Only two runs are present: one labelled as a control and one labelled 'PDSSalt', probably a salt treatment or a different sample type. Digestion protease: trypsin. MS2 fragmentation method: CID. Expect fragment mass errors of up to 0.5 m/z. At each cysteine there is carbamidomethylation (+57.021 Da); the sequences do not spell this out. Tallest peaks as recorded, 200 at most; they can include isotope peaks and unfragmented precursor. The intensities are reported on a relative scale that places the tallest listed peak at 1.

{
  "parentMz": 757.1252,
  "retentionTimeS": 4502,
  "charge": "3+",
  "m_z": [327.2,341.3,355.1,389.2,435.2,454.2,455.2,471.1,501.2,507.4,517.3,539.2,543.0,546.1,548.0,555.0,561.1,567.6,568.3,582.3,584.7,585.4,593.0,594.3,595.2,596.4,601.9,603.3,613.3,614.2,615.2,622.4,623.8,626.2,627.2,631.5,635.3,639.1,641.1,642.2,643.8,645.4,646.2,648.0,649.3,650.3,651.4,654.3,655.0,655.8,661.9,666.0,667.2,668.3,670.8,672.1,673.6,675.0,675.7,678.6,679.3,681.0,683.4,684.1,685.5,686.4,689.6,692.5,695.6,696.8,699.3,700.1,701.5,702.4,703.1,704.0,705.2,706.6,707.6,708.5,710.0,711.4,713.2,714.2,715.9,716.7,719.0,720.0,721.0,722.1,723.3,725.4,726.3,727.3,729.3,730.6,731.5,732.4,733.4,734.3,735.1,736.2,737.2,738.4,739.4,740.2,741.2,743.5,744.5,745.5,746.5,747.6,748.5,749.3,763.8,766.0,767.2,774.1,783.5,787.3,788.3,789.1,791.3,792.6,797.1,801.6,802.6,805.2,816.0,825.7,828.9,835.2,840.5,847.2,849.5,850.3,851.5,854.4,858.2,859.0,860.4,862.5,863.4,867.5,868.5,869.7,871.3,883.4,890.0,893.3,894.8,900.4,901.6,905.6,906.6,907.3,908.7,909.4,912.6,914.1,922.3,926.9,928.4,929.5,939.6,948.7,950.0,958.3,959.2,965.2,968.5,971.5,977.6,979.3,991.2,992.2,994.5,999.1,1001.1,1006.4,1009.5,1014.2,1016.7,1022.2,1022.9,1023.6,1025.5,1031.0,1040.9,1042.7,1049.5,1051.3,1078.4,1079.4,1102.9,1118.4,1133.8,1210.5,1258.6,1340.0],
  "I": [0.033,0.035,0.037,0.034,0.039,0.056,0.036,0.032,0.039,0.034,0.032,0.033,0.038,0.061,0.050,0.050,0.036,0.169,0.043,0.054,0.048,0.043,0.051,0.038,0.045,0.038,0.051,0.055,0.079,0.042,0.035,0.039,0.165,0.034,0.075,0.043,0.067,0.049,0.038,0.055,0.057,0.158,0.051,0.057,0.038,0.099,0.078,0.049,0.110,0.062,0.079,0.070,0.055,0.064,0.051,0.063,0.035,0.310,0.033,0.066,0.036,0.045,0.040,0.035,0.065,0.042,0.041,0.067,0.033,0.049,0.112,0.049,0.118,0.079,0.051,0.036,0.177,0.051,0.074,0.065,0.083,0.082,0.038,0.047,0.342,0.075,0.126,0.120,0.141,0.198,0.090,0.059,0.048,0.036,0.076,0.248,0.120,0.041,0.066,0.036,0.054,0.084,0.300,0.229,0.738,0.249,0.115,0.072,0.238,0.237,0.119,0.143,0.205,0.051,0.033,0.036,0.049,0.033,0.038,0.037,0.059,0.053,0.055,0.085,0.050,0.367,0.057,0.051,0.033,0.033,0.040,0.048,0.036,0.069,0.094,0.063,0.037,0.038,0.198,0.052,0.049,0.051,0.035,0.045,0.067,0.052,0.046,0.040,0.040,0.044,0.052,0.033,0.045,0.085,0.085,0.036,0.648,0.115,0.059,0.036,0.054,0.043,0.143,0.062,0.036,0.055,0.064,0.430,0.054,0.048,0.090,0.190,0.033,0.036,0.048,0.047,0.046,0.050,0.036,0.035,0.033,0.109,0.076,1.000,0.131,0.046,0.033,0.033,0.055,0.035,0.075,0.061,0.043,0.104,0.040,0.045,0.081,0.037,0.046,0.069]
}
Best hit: LLGAVTIAAGGVLPNIHTTLLPK - almost certain
Modified residues: none | Chemical formula: C105H181N27O28 | Calculated mass: 2268.3569 Da | Precursor mass error: -1.4 ppm | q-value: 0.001 | Residues the ladder does not order: G3-A4, G11-V12, P14-K23
Explained peaks: 1022.2 -> y21++, 739.4 -> b8, 908.7 -> y18++, 958.3 -> y19++, 801.6 -> y16++, 740.2 -> b8 M+1, 730.6 -> y14++, 858.2 -> y17++, 567.6 -> y10++, 623.8 -> y11++, 905.6 -> y8-NH3, 1133.8 -> y10, 1023.6 -> b12, 867.5 -> b10